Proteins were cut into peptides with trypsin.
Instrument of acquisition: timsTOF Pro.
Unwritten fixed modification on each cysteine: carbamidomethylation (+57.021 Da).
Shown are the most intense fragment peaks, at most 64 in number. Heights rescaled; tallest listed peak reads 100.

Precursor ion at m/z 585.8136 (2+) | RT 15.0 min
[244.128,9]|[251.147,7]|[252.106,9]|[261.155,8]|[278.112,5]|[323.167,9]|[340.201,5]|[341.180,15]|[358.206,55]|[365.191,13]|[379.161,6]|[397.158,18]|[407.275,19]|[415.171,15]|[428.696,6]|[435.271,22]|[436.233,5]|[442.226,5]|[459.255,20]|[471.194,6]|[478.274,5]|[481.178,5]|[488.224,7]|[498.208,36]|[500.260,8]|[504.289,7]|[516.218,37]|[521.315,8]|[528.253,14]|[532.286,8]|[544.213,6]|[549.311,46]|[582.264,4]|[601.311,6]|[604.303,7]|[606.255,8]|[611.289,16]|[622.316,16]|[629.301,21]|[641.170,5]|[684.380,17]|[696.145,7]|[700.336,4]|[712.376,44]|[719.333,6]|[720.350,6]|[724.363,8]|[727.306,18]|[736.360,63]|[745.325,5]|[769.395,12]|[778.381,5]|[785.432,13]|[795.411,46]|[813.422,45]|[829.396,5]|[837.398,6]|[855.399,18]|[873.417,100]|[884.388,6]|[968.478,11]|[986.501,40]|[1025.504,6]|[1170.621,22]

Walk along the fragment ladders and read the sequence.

The precursor has m/z 585.8136 and charge 2+, which gives a neutral mass of 1169.613 Da.

y-ion ladder, read starting at the C-terminus, from H2O plus a proton (19.018):
y2 261.155: +242.137 = a gap, perhaps E + L/I, or K + N
y3 358.206: +97.051 = P
y4 459.255: +101.049 = T
y5 622.316: +163.061 = Y
y6 736.360: +114.044 = N
y7 873.417: +137.057 = H
y8 986.501: +113.084 = L/I
Last y -> MH+ (whole peptide): 184.12 = a gap, perhaps A + L/I

Here is the b series, read from the N-terminus and starting from a proton (1.007):
b ion 435.271: +434.264 = a stretch that the mass alone does not identify
b ion 549.311: +114.040 = N
b ion 712.376: +163.065 = Y
b ion 813.422: +101.046 = T
What remains between the final b ion and the whole peptide (MH+, less water)? 339.19 = a stretch that the mass alone does not identify

Together the steps give [184.12]LHNYTP[242.137], with each open stretch written as its mass. Leu and Ile weigh the same, so both are written L.

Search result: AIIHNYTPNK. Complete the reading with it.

- AI: calculated 184.121, observed 184.12
- NK: calculated 242.138, observed 242.137
The whole peptide comes to 1169.619 Da, against 1169.613 measured.

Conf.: 0.99
Identified fragments: 244.128 [y(2)-NH3] | 252.106 [internal HN] | 261.155 [y(2)] | 278.112 [internal NY] | 341.180 [y(3)-NH3] | 358.206 [y(3)] | 365.191 [internal IHN] | 379.161 [internal NYT] | 407.275 [a(4)] | 415.171 [internal HNY] | 428.696 [y(7)-NH3++] | 435.271 [b(4)] | 442.226 [y(4)-NH3] | 459.255 [y(4)] | 478.274 [internal IIHN] | 516.218 [internal HNYT] | 521.315 [a(5)] | 528.253 [internal IHNY] | 532.286 [b(5)-NH3] | 549.311 [b(5)] | 604.303 [y(5)-H2O] | 622.316 [y(5)] | 684.380 [a(6)] | 712.376 [b(6)] | 719.333 [y(6)-NH3] | 736.360 [y(6)] | 785.432 [a(7)] | 795.411 [b(7)-H2O] | 813.422 [b(7)] | 873.417 [y(7)] | 986.501 [y(8)] | 1170.621 [precursor]